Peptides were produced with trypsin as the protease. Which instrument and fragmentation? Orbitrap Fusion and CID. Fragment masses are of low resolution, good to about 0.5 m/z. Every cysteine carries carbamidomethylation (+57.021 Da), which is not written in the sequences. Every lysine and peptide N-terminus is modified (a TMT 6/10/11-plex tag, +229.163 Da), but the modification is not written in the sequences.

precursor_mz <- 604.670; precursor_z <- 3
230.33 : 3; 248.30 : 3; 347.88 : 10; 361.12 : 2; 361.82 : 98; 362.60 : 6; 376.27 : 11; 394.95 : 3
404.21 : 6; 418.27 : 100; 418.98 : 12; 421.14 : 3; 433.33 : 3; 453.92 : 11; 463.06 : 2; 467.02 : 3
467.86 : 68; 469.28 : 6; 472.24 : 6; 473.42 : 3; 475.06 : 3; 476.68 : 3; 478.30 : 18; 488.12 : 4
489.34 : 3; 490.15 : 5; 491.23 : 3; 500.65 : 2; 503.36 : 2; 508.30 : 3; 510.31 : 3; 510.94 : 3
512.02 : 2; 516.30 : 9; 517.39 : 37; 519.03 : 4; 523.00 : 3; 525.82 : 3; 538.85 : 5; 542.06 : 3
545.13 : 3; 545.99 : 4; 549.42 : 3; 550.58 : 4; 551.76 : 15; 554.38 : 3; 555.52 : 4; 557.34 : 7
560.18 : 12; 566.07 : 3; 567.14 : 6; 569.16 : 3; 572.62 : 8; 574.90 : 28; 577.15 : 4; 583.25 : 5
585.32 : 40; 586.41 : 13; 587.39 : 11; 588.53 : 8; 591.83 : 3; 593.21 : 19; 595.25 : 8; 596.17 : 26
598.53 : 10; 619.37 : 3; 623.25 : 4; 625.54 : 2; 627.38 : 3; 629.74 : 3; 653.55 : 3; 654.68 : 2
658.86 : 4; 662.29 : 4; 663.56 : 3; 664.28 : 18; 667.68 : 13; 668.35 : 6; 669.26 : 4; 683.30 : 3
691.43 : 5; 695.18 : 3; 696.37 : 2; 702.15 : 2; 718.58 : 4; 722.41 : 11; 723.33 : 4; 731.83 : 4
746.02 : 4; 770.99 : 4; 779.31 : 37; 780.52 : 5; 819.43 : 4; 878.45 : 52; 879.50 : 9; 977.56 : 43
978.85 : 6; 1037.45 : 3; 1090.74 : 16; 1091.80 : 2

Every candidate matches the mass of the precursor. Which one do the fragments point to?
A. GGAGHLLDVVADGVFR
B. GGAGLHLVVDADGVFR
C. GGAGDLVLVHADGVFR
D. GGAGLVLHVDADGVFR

B, i.e. GGAGLHLVVDADGVFR. Series b and y, matched ions: 17 for A, 22 for B, 11 for C and 16 for D.

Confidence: 0.99
Matched peaks:
b7++ 418.27
b6++ 361.82
b8++ 467.86
y8+ 878.45
y9+ 977.56
b5+ 585.32
y7+ 779.31
b9++ 517.39
b10++ 574.90
y5+ 593.21
y6+ 664.28
y4+ 478.30
y10+ 1090.74
b12++ 667.68
b5+ iso1 586.41
b6+ 722.41
y8+ iso1 879.50
b4+ 472.24
b6+ iso1 723.33
y10+ iso1 1091.80